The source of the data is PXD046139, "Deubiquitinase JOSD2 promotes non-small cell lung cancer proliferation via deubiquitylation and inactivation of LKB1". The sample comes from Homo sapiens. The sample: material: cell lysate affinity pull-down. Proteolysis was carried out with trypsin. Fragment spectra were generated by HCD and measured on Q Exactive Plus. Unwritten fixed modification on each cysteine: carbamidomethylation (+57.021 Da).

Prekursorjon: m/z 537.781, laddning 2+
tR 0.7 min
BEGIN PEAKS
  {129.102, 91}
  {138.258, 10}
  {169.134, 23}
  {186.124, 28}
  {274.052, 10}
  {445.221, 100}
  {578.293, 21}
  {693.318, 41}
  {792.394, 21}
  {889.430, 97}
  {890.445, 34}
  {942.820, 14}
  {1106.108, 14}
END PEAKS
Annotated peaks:
- y5, 578.293
- y6 +D, 693.318
- y7 +V, 792.394
- y8 +P, 889.430
- y8++, 445.221
- b2 +GK, 186.124
Peptide: GKPVDSQTSR
Posterior probability: 0.90
Competing matches: none close
Chemical formula: C43H75N15O17
Monoisotopic mass: 1073.5465 Da
Bond coverage: 4 of 9
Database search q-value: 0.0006
Protein: HBS1-like protein (HBS1L, Q9Y450)
Residues whose order the peaks leave open: G1-K2, S6-R10